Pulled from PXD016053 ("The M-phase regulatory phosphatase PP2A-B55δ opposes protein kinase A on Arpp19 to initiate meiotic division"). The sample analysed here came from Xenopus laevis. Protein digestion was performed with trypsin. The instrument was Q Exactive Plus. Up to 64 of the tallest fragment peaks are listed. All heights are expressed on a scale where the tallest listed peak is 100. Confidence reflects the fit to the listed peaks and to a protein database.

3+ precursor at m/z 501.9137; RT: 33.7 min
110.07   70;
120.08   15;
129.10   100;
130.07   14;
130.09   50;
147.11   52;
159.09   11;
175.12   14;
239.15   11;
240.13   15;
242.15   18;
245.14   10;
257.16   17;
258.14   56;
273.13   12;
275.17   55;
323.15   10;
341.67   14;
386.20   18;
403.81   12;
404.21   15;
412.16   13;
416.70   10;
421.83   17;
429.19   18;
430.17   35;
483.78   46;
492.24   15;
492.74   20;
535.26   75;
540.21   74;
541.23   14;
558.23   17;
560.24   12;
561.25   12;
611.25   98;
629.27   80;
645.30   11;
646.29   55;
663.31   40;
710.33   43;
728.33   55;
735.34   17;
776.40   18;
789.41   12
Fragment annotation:
| m/z | ion |
|---|---|
| 110.07 | imm. H |
| 129.10 | y1-H2O |
| 130.09 | y1-NH3 |
| 147.11 | y1 |
| 242.15 | int(LQ) |
| 257.16 | y2-H2O |
| 258.14 | y2-NH3 |
| 275.17 | y2 |
| 323.15 | y5-H2O^2 |
| 386.20 | y3-H2O |
| 404.21 | y3 |
| 412.16 | b3-H2O |
| 429.19 | int(YHQ) |
| 430.17 | b3 |
| 535.26 | y4 |
| 540.21 | b4-H2O |
| 558.23 | b4 |
| 611.25 | b5-H2O |
| 629.27 | b5 |
| 645.30 | y5-H2O |
| 646.29 | y5-NH3 |
| 663.31 | y5 |
| 710.33 | b6-H2O |
| 728.33 | b6 |
| 776.40 | y6 |
Rank 1: EYHQAVLQMEQK - secure
Chemical formula: C65H102N18O21S | Mass error: +0.3 ppm | Matched intensity: 78% | Backbone bonds with an ion: 9 of 11 | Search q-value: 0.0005 | Organism: Xenopus laevis | Order not shown by the fragments: E1-H3